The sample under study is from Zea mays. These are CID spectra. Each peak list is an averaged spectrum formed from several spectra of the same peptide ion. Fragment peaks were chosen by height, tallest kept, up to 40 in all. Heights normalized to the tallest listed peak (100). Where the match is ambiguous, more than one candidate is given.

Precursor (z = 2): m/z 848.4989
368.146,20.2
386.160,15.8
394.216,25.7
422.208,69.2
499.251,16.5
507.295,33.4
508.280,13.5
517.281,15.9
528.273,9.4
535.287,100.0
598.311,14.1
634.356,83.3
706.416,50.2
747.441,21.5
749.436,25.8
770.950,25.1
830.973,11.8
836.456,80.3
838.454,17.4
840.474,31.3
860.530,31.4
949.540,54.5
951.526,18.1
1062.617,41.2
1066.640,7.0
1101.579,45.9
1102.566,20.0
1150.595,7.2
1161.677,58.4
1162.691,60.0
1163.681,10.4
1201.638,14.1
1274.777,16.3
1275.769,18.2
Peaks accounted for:
y_4+	508.28
y_6+	749.44
y_7+	836.46
y_8+	949.54
y_9+	1062.62
y_10+	1161.68
y_11+	1274.78
y_12++	706.42
b_4+	422.21
b_5+	535.29
b_6+	634.36
b_7+	747.44
b_8+	860.53
b_5-H2O+	517.28
a_4+	394.22
a_5+	507.30
y_10+ 13C	1162.69
y_10+ 13C2	1163.68
y_11+ 13C	1275.77
Assignment: GVQHIVLLSQLAVYR [99%]
PTMs: none | Elemental formula: C78H130N22O20 | Monoisotopic mass: 1694.9832 Da | Explained intensity: 75% | Cleavages seen: 8 of 14